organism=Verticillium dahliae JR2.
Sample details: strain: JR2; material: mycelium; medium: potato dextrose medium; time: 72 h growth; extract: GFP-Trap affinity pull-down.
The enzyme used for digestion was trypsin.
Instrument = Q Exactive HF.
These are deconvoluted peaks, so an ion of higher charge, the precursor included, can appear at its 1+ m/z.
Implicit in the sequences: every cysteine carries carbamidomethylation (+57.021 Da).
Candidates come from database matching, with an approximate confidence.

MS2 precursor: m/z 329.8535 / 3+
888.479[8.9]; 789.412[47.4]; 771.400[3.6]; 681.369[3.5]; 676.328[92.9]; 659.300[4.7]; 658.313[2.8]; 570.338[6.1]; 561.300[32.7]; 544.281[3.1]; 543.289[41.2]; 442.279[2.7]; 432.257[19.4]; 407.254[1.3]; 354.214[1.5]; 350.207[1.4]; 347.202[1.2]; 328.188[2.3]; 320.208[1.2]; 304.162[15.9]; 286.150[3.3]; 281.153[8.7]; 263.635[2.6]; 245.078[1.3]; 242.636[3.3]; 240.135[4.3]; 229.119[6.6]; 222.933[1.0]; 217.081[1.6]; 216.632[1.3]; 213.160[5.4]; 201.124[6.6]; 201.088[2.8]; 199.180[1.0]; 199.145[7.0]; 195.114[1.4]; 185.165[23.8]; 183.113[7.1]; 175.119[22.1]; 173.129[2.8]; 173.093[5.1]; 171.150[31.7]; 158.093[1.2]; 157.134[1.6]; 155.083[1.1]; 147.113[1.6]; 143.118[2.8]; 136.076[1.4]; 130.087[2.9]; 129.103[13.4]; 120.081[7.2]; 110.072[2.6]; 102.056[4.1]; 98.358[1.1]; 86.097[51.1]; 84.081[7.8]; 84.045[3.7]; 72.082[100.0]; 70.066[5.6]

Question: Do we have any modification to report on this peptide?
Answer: The answer is no.

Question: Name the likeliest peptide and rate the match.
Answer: VVLDEKER - firm

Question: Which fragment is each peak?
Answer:
- 175.119: y1 +R
- 304.162: y2 +E
- 432.257: y3 +K
- 216.632: y3²⁺
- 561.300: y4 +E
- 281.153: y4²⁺
- 676.328: y5 +D
- 789.412: y6 +L
- 888.479: y7 +V
- 199.145: b2 +VV
- 158.093: y1-NH3
- 286.150: y2-H2O
- 543.289: y4-H2O
- 658.313: y5-H2O
- 659.300: y5-NH3
- 771.400: y6-H2O
- 171.150: a2
- 185.165: int(VL-CO)
- 201.124: int(LD-CO)
- 213.160: int(VL)
- 217.081: int(DE-CO)
- 229.119: int(LD)
- 245.078: int(DE)
- 328.188: int(VLD)
- 72.082: imm(V)
- 84.045: imm(E-H2O)
- 84.081: imm(K-NH3)
- 86.097: imm(L/I)
- 102.056: imm(E)

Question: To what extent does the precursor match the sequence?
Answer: Theoretical m/z 329.8538; mass error -1.0 ppm.

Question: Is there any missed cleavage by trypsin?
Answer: Uncut after K6; total 1.